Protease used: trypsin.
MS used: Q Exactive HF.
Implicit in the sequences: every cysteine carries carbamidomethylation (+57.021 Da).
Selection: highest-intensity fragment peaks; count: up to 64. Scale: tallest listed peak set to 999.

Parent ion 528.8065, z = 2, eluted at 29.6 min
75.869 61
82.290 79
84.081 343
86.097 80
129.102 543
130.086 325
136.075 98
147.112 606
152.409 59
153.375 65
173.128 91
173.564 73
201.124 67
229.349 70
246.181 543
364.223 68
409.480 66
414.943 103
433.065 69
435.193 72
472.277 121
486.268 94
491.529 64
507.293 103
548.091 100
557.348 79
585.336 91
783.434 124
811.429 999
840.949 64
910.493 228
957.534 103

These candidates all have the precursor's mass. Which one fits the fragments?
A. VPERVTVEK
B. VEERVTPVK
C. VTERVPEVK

Answer: C, VTERVPEVK. Matched b and y ion counts: 3 for A, 5 for B and 10 for C.

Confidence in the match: 99%
Interpreted peaks: Imm-K-NH3 84.081, y1-H2O 129.102, y1-NH3 130.086, y1 147.112, a2 173.128, b2 201.124, y2 246.181, y6(2+) 364.223, y4 472.277, b4 486.268, b5 585.336, a7 783.434, b7 811.429, b8 910.493, y8 957.534